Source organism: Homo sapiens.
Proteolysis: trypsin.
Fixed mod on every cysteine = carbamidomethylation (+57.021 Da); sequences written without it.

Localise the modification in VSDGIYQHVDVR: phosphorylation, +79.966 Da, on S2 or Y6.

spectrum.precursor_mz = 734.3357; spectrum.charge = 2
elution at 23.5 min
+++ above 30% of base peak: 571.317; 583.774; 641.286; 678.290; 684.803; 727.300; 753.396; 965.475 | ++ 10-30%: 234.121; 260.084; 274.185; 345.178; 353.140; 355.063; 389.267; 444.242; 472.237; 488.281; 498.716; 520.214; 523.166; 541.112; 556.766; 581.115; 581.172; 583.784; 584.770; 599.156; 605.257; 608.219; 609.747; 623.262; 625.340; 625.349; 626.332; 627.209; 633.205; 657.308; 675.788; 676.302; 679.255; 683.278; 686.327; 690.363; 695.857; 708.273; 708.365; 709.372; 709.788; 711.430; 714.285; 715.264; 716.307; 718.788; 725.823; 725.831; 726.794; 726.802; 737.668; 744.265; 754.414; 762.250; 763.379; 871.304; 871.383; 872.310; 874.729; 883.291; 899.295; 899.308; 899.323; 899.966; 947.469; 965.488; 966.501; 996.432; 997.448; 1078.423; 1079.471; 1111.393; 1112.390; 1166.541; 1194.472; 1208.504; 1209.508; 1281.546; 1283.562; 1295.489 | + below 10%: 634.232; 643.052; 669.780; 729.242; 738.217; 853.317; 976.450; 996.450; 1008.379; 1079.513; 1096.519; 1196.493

Result: site Y6, VSDGIY[+79.9663]QHVDVR. b5 at 472.237, y9++ at 583.774 and y10++ at 641.286 can be explained by Y6 but not by S2.

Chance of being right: 99%
Fragment matches: 641.286: y10++; 684.803: y11++; 583.774: y9++; 753.396: y6; 625.340: y5; 472.237: b5; 274.185: y2; 1194.472: b10; 996.432: y7; 498.716: y7++; 725.823: parent-NH3++; 1166.541: y9; 444.242: a5; 608.219: int. Y[+79.9663]QHV; 715.264: b6; 1079.471: b9; 488.281: y4; 675.788: y11-H2O++; 1281.546: y10